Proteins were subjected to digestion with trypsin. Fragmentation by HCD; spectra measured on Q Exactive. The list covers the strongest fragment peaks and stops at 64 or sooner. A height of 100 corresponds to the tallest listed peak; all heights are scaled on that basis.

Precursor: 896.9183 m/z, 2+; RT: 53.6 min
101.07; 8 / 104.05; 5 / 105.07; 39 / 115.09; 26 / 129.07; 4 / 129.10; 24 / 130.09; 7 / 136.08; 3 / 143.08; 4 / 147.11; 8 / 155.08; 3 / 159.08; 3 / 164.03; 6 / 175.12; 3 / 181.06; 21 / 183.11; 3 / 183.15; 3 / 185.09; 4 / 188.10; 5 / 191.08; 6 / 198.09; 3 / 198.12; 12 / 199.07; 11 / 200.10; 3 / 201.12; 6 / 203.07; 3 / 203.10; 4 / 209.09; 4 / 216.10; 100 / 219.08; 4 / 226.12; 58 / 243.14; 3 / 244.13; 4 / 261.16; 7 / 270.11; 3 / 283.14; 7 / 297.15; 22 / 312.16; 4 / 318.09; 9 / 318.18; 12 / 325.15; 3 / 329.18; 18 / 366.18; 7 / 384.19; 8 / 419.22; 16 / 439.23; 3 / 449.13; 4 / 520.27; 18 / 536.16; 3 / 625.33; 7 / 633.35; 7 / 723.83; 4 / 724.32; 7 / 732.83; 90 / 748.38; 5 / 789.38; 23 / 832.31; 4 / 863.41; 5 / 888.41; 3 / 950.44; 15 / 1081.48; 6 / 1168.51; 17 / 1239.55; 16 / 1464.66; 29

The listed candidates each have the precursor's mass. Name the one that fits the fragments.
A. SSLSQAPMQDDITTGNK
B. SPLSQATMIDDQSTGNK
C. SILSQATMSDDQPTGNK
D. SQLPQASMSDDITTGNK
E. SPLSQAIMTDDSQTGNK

Option D. b and y ions that find a matching peak: 8 for A, 5 for B, 5 for C, 18 for D and 5 for E.

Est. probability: 0.90
Matched peaks: 101.07 immonium Q | 104.05 immonium M | 129.10 y1-H2O | 130.09 y1-NH3 | 147.11 y1 | 159.08 int. AS | 185.09 int. TT-H2O | 188.10 a2 | 191.08 int. SM-CO | 198.09 b2-H2O | 198.12 int. PQ-CO | 199.07 b2-NH3 | 200.10 int. QA | 203.07 int. SD | 203.10 int. TT | 216.10 b2 | 219.08 int. SM | 226.12 int. PQ | 243.14 y2-H2O | 244.13 y2-NH3 | 261.16 y2 | 297.15 int. PQA | 312.16 b3-NH3 | 318.09 int. SDD | 318.18 y3 | 329.18 b3 | 384.19 int. PQAS | 419.22 y4 | 449.13 int. MSDD | 520.27 y5 | 625.33 b6 | 633.35 y6 | 723.83 y14-H2O 2+ | 724.32 y14-NH3 2+ | 732.83 y14 2+ | 748.38 y7 | 789.38 y15 2+ | 863.41 y8 | 888.41 p-NH3 2+ | 950.44 y9 | 1081.48 y10 | 1168.51 y11 | 1239.55 y12 | 1464.66 y14